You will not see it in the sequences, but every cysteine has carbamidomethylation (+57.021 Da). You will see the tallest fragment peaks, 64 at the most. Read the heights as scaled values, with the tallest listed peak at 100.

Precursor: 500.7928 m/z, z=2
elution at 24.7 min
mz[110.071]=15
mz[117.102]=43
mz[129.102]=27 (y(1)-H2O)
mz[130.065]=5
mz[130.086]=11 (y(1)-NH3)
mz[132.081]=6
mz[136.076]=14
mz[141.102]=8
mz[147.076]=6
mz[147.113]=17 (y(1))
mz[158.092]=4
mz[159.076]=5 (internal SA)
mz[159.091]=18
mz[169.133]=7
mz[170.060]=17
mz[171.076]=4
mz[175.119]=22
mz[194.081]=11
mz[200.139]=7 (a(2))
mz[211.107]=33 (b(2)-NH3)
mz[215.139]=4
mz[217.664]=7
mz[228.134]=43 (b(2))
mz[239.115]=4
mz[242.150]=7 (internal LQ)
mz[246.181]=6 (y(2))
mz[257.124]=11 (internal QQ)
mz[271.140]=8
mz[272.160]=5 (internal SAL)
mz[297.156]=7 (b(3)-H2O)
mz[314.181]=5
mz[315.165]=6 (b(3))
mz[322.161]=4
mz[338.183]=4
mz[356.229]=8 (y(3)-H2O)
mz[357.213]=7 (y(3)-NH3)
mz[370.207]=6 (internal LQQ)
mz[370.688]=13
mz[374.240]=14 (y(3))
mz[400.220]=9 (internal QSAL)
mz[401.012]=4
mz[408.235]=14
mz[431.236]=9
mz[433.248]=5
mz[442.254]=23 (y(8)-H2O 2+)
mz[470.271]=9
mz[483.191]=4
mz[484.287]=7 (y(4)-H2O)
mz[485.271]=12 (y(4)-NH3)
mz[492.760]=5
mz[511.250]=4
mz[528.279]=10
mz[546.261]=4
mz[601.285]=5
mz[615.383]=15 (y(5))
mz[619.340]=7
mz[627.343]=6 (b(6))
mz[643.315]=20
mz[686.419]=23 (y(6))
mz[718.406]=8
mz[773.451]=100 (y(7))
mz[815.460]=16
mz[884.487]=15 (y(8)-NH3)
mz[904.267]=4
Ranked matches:
1. VQSALQQVK, probability 0.99
PTMs: none
Chemical formula: C43H77N13O14
Mass error: -0.2 ppm
Matched intensity: 54%
Bonds covered: 6 of 8
Protein match: glutamine--fructose-6-phosphate transaminase (isomerizing) (A0A0F7SME7)
Residues: 613-621
Order not shown by the fragments: V1-Q2, L5-Q6

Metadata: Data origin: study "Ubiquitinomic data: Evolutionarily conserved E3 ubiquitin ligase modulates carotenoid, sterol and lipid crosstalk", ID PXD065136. The specimen is from Phaffia rhodozyma. Recorded for this sample: strain: CBS 6938; material: cells; time: 12 h culture; extract: K-ε-GG ubiquitin remnant peptide enrichment. Proteins were subjected to digestion with trypsin. Fragmentation: HCD; instrument: Q Exactive HF-X.